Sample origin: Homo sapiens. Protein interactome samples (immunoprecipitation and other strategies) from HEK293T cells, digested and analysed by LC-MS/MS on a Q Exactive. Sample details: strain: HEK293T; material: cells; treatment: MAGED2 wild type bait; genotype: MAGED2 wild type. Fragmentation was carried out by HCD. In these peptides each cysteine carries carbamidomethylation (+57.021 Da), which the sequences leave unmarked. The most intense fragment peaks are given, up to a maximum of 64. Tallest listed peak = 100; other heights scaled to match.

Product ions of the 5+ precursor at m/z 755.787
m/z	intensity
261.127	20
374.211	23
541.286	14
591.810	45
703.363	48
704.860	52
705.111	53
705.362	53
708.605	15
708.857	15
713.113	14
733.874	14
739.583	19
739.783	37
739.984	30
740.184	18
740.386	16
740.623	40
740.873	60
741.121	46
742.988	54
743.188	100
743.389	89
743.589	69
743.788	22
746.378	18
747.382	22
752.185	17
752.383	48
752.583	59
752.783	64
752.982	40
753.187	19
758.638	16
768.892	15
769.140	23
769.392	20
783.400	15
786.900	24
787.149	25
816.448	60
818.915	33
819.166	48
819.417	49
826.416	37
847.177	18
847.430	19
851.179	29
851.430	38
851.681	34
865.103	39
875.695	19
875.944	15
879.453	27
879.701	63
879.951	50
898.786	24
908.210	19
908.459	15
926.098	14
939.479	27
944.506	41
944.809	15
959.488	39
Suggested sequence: M(ox)LLEKDVNPGGKEETPGQRPAVTETHQLAELNEK
P(correct): 0.90
Next best: nothing close
Molecular formula: C160H264N46O57S | Calculated mass: 3773.8894 Da | Intensity explained: 50% | Bonds covered: 12 of 33 | Source protein: Serine/arginine repetitive matrix protein 2 (SRRM2, Q9UQ35) | Taxon: Homo sapiens | Measured neutral mass: 3773.899 Da
Ion assignments: 703.363 is y_6, 816.448 is y_7, 944.506 is y_8, 541.286 is y_9++, 591.810 is y_10++, 740.386 is y_20+++, 783.400 is y_21+++, 826.416 is y_22+++, 939.479 is y_26+++, 261.127 is b_2, 374.211 is b_3, 746.378 is b_6, 959.488 is b_8, 865.103 is b_24+++, 898.786 is b_25+++, 747.382 is y_13-H2O++, 705.362 is b_13-H2O++, 742.988 is p-CH4SO^5, 752.185 is p-H2O^5, 752.383 is p-NH3^5, 743.188 is p-CH4SO^5 iso1, 743.389 is p-CH4SO^5 iso2, 743.589 is p-CH4SO^5 iso3, 752.583 is p-NH3^5 iso1, 752.783 is p-NH3^5 iso2, 752.982 is p-NH3^5 iso3